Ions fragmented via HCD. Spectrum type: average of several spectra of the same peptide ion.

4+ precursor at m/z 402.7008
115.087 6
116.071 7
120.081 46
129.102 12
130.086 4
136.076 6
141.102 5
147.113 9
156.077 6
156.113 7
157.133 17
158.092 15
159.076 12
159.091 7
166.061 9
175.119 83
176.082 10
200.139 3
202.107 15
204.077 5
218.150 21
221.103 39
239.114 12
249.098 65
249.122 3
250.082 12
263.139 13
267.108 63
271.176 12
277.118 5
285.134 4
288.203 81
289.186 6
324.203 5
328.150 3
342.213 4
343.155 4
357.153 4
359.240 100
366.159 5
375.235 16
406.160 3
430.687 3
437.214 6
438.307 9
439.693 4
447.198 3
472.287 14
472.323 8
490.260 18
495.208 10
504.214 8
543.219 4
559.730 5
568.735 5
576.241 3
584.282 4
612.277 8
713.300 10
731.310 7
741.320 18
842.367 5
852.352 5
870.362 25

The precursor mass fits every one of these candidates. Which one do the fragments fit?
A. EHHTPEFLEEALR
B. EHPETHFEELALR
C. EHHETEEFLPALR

B, peptide EHPETHFEELALR.

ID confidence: confident
Peak annotations: 120.081 imm F | 158.092 y1-NH3 | 175.119 y1 | 239.114 a2 | 249.098 b2-H2O | 249.122 int FE-CO | 267.108 b2 | 271.176 y2-NH3 | 277.118 int FE | 285.134 int HF | 288.203 y2 | 328.150 int PET | 342.213 y3-NH3 | 357.153 b6-H2O²⁺ | 359.240 y3 | 366.159 b6²⁺ | 406.160 int FEE | 430.687 b7-H2O²⁺ | 439.693 b7²⁺ | 472.323 y4 | 495.208 b8-H2O²⁺ | 504.214 b8²⁺ | 543.219 int HFEE | 559.730 b9-H2O²⁺ | 568.735 b9²⁺ | 576.241 b5-H2O | 612.277 int PETHF | 713.300 b6-H2O | 731.310 b6 | 741.320 int PETHFE